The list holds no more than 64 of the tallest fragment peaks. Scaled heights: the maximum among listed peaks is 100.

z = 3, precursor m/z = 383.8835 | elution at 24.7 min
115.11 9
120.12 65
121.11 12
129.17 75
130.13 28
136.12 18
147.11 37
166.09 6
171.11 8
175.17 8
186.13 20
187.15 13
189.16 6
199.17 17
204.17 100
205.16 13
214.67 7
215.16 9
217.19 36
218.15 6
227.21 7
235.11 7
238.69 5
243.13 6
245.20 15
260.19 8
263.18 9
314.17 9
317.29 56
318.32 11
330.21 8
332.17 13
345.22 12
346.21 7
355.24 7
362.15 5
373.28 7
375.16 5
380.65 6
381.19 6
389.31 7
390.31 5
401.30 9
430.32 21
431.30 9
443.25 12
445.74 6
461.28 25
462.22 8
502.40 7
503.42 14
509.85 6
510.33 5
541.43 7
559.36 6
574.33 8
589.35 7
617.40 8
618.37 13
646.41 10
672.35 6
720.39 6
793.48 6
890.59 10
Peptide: MKPFSEIIGK - confident
Theoretical neutral mass: 1148.6264 Da | Precursor error: +2.0 ppm | Intensity explained: 49% | Cleavages seen: 9 of 9 | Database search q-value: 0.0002 | Protein's organism: Nitrosopumilus maritimus | Measured neutral mass: 1148.629 Da
Fragment matches:
* 204.17 = y(2)
* 129.17 = y(1)-18
* 120.12 = imm(F)
* 317.29 = y(3)
* 147.11 = y(1)
* 430.32 = y(4)
* 186.13 = y(2)-18
* 646.41 = y(6)
* 890.59 = y(8)
* 260.19 = b(2)
* 574.33 = b(5)-17
* 502.40 = b(9)^2
* 243.13 = b(2)-17
* 793.48 = y(7)
* 720.39 = b(6)
* 509.85 = y(9)^2
* 445.74 = y(8)^2
* 559.36 = y(5)

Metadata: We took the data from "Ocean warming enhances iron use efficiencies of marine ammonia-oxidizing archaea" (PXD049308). Sample organism: Nitrosopumilus maritimus SCM1. The digestion used trypsin. Mass spectrometer: Orbitrap Fusion. The fragment scans are low resolution (about ±0.5 m/z).